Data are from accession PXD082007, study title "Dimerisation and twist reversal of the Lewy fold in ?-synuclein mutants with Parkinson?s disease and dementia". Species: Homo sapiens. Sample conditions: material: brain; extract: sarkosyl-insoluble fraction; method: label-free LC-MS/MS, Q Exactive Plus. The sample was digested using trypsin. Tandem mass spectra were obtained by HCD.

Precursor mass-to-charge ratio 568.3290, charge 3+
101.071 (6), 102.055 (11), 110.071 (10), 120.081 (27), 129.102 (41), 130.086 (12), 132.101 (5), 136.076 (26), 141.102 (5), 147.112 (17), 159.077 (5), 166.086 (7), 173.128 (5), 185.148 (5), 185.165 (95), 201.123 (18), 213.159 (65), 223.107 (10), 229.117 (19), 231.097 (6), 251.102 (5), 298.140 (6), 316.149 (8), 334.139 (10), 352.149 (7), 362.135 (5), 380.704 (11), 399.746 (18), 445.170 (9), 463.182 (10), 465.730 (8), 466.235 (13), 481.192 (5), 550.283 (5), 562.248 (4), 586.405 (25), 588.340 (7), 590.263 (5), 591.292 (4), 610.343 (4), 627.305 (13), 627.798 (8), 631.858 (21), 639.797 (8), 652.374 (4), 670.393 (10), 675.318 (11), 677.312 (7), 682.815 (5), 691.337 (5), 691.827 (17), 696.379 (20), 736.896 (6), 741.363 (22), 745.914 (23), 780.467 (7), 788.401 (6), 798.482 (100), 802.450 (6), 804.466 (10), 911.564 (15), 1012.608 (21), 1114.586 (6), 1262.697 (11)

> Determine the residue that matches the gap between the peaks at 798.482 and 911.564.
The peaks are 113.082 apart, matching leucine or isoleucine (L/I) with residue mass 113.084.

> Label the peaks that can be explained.
mz,ion
147.112,y1
586.405,y5
798.482,y7
399.746,y7²⁺
911.564,y8
1012.608,y9
588.340,y10²⁺
1262.697,y11
631.858,y11²⁺
696.379,y12²⁺
745.914,y13²⁺
802.450,y14²⁺
213.159,b2
129.102,y1-H2O
130.086,y1-NH3
780.467,y7-H2O
185.165,a2
201.123,internal-VE-CO
223.107,internal-SY-CO
229.117,internal-VE
251.102,internal-SY
298.140,internal-VES-H2O
316.149,internal-VES
334.139,internal-SYT-H2O
352.149,internal-SYT
481.192,internal-ESYT
652.374,internal-PDGRII
102.055,immonium E
136.076,immonium Y

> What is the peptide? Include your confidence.
VLVESYTLPDGRIIK, very strong

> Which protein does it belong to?
Actin-related protein 2 (ACTR2, P61160), residues 239 to 253.

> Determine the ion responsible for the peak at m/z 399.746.
At m/z 399.746 the ion is y7²⁺, which denotes the last 7 residues (PDGRIIK), charge 2+.

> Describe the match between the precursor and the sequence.
m/z calculated: 568.3295. Resulting error: -0.8 ppm.

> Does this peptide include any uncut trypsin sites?
1 (after R12).